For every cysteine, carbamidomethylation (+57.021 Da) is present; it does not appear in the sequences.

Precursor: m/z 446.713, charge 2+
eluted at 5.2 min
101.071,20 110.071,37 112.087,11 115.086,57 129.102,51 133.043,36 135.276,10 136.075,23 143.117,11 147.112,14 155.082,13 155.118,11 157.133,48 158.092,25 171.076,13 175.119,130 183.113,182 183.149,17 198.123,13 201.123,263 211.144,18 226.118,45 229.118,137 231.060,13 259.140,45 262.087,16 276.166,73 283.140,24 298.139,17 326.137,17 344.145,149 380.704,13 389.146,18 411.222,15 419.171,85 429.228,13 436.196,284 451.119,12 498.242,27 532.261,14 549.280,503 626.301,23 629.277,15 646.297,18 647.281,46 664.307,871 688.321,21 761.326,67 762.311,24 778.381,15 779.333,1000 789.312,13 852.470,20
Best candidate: LDDLCTR
Estimated confidence: very strong
Mods: only the fixed ones | Monoisotopic mass: 891.4120 Da | Share of listed intensity explained: 82% | Residues whose order the peaks leave open: none
Peak labels:
m/z 779.333: y6
m/z 664.307: y5
m/z 549.280: y4
m/z 436.196: y3
m/z 201.123: a2
m/z 344.145: b3
m/z 229.118: b2
m/z 175.119: y1
m/z 419.171: y3-NH3
m/z 276.166: y2
m/z 761.326: y6-H2O
m/z 647.281: y5-NH3
m/z 259.140: y2-NH3
m/z 133.043: imm. C(cam)
m/z 158.092: y1-NH3
m/z 762.311: y6-NH3
m/z 389.146: int. DLC
m/z 646.297: y5-H2O
m/z 326.137: b3-H2O
m/z 262.087: int. CT
m/z 231.060: int. DD
m/z 112.087: imm. R-NH3

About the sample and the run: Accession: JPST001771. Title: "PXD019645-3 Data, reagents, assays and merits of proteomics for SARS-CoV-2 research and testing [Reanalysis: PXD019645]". Protease used: trypsin. For these measurements the instrument was Orbitrap Fusion Lumos.